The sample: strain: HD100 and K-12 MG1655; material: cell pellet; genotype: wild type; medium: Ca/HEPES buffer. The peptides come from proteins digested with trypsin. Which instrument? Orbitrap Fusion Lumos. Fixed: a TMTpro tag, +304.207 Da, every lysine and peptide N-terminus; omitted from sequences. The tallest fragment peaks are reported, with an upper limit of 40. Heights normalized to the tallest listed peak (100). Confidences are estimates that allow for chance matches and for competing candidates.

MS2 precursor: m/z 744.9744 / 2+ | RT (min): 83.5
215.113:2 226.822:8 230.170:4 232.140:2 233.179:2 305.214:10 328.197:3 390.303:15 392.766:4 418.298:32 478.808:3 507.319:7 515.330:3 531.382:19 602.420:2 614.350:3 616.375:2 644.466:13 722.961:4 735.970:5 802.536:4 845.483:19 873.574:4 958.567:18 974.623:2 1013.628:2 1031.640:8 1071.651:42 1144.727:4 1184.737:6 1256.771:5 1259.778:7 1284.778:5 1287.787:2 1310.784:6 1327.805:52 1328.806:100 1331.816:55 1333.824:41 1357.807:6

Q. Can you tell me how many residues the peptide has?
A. Number of residues: 12.

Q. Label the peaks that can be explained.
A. {"y2+ +GR": 232.140, "y5+ +GLI": 515.330, "y6+ +T": 616.375, "y9+ +TGA": 845.483, "y10+ +I": 958.567, "y11+ +L": 1071.651, "b1+ +I": 418.298, "b2+ +L": 531.382, "b3+ +I": 644.466, "b5+ +TG": 802.536, "b6+ +A": 873.574, "b7+ +T": 974.623, "b8+ +G": 1031.640, "b9+ +L": 1144.727, "y2-NH3+": 215.113, "y3-NH3+": 328.197, "b8-H2O+": 1013.628, "a1+": 390.303, "prec-H2O++": 735.970, "intact tag": 305.214}

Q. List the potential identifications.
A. ILITGATGLIGR (99%)